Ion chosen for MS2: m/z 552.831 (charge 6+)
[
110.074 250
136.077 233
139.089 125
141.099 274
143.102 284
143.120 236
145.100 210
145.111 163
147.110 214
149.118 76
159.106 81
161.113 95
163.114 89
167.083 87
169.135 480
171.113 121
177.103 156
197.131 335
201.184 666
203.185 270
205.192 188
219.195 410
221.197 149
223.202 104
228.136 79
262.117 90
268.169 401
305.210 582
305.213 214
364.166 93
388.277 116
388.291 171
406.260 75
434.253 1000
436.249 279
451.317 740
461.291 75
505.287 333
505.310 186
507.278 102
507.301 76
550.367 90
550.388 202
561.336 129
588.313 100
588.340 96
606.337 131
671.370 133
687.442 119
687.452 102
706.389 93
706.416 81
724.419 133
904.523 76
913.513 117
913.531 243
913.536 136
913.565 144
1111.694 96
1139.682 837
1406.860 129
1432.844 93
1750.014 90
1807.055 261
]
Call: [iTRAQ8plex]-EATTK[iTRAQ8plex]PVAVGFGISK[iTRAQ8plex]PEHVK[iTRAQ8plex], near certain, 99%
Modifications: an iTRAQ 8-plex tag on the N-terminus, an iTRAQ 8-plex tag on K5, an iTRAQ 8-plex tag on K15 and an iTRAQ 8-plex tag on K20; Chemical formula: C123[13C]28H251N37[15N]4O40; Calculated monoisotopic mass: 3310.9688 Da; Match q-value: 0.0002; Neutral mass: 3310.942 Da
Fragment annotation:
imm H: 110.07
int(GFG): 262.12
tag ion: 305.21
a1: 406.26
b1: 434.25
y1: 451.32
b2: 505.29
y2: 550.39
b5-18^2+: 561.34
b3: 606.34
y3: 687.44
y5: 913.54
a5: 1111.69
b5: 1139.68
y10: 1750.01
y11: 1807.06

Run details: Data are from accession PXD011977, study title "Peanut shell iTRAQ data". This sample is of Arachis hypogaea origin. Proteins were subjected to digestion with trypsin. Mass spectrometer used: TripleTOF 5600.